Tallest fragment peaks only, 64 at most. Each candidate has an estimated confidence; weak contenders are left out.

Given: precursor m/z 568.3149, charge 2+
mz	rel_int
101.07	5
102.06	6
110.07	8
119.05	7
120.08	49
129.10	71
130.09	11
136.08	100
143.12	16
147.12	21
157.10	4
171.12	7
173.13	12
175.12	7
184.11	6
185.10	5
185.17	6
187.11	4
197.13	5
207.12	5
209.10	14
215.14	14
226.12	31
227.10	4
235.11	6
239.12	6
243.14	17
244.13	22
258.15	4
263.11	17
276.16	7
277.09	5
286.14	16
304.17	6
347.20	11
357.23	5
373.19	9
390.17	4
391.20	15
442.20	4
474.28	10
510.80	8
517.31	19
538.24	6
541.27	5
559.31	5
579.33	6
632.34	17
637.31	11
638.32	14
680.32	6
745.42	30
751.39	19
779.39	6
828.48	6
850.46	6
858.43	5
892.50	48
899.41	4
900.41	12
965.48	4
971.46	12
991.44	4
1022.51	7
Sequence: DKFLDGLAEK
P(correct): 90%
Molecular formula: C51H82N12O17
Calculated mass: 1134.5921 Da
Mass error: +20.4 ppm
Explained intensity: 46%
Bonds covered: 8 of 9
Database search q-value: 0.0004
Measured neutral mass: 1134.615 Da
Stretches of unproven order: G6-L7
What each peak is:
* 129.10 = y1-18
* 120.08 = imm. F
* 892.50 = y8
* 226.12 = b2-18
* 745.42 = y7
* 244.13 = b2
* 147.12 = y1
* 517.31 = y5
* 632.34 = y6
* 391.20 = b3
* 130.09 = y1-17
* 347.20 = y3
* 373.19 = b3-18
* 510.80 = y9^2
* 276.16 = y2
* 102.06 = imm. E
* 559.31 = p-18^2
* 258.15 = y2-18
* 227.10 = b2-17
Apparently also in the isolation window: LGDVGDYIQR, charge 2, m/z 568.30; its peaks: b2 171.12, y1 175.12, b3 286.14, y4 579.33, y6 751.39, y7 850.46, y8 965.48, y9 1022.51

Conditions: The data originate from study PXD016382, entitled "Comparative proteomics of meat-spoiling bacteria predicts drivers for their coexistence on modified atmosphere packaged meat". Sample conditions: material: bacterial cells; medium: meat simulation medium; time: exponential growth phase. The peptides come from proteins digested with trypsin. Tandem mass spectra were obtained on Q Exactive HF-X by means of HCD fragmentation.